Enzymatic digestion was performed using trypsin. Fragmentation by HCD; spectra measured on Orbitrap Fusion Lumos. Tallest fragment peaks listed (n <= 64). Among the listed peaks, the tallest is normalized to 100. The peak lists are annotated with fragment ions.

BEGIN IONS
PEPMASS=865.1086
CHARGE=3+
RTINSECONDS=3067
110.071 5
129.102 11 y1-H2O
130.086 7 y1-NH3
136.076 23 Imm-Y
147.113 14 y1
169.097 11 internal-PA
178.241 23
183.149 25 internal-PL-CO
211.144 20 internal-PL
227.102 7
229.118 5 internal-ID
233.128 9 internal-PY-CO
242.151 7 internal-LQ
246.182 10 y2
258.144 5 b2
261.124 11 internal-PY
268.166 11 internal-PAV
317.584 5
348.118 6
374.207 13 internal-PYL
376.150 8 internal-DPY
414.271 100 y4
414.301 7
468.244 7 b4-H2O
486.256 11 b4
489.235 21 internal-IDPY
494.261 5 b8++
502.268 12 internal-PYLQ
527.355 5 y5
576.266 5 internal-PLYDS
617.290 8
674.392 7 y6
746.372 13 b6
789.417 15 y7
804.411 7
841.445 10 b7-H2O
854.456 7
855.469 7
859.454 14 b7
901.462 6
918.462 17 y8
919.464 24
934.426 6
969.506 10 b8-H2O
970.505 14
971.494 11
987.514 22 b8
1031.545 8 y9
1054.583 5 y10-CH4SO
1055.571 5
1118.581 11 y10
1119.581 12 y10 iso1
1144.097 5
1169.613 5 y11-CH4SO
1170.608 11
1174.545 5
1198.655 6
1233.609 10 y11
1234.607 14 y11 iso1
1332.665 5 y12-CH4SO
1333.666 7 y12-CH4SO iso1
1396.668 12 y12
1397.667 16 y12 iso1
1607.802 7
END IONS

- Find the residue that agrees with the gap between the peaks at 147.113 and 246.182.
  Measured gap 99.069 versus residue mass 99.068: a match to valine (V).

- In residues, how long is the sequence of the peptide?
  22 residues.

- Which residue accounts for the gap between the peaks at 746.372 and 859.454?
  Gap 113.082: leucine or isoleucine (L/I), residue mass 113.084.

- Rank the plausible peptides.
  EKIDPYLQPLYDSLEDM[Oxidation]IPAVK, 99%

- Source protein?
  PhoH-like protein (CTI18_07220, A0A2G8IC93), residues 176 to 197; the same sequence is also encoded elsewhere (other genes: 12).

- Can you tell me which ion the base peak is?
  The peak at m/z 414.271 is the ion y4, which here means the last 4 residues (PAVK), charge 1+.

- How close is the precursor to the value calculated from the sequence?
  The theoretical value, m/z 865.1084, yields a relative error of +0.3 ppm.

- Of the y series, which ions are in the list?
  y1, y2, y4, y5, y6, y7, y8, y9, y10, y11 and y12.